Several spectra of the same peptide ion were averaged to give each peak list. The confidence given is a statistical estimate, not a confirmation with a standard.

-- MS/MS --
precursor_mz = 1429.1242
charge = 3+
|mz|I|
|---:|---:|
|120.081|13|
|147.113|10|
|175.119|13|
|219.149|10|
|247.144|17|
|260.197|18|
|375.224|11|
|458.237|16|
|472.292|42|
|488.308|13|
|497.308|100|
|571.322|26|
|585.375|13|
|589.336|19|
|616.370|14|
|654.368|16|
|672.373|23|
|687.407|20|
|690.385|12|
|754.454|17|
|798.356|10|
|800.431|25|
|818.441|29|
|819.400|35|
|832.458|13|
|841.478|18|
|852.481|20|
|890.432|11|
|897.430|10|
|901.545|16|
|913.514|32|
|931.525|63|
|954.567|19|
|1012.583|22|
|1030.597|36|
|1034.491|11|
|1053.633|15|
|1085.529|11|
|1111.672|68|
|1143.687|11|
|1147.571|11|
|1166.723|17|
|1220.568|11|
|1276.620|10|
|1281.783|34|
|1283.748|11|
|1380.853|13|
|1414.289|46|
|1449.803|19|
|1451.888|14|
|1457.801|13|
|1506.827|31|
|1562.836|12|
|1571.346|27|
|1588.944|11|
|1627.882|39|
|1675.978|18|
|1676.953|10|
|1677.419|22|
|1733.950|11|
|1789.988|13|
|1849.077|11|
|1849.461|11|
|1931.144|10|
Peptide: VAFGTLTQLVLEN(+0.98)APVEEIETVAALSHAVGLPITLAQLDIK
Confidence: very high
Modifications: deamidation on N13; Molecular formula: C195H322N46O61; Calculated mass: 4284.3509 Da; Intensity explained: 55%; Protein: Glycerol dehydrogenase (gldA, P0A9S5); Protein positions: 275-315; Organism: Escherichia coli
Peak identities: 120.081 imm(F) | 147.113 y1+ | 260.197 y2+ | 375.224 y3+ | 458.237 b5-H2O+ | 488.308 y4+ | 571.322 b6-H2O+ | 589.336 b6+ | 616.370 y5+ | 672.373 b7-H2O+ | 687.407 y6+ | 690.385 b7+ | 800.431 b8-H2O+ | 818.441 b8+ | 901.545 y8+ | 913.514 b9-H2O+ | 931.525 b9+ | 1012.583 b10-H2O+ | 1030.597 b10+ | 1111.672 y10+ | 1143.687 b11+ | 1281.783 y12+ | 1380.853 y13+ | 1414.289 y27++ | 1449.803 y28++ | 1451.888 y14+ | 1562.836 y30-H2O++ | 1588.944 y15+ | 1627.882 b32-NH3++ | 1675.978 y16+ | 1789.988 y34-NH3++ | 1931.144 y19+

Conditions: The sample was sourced from Escherichia coli. Spectra were acquired by HCD fragmentation.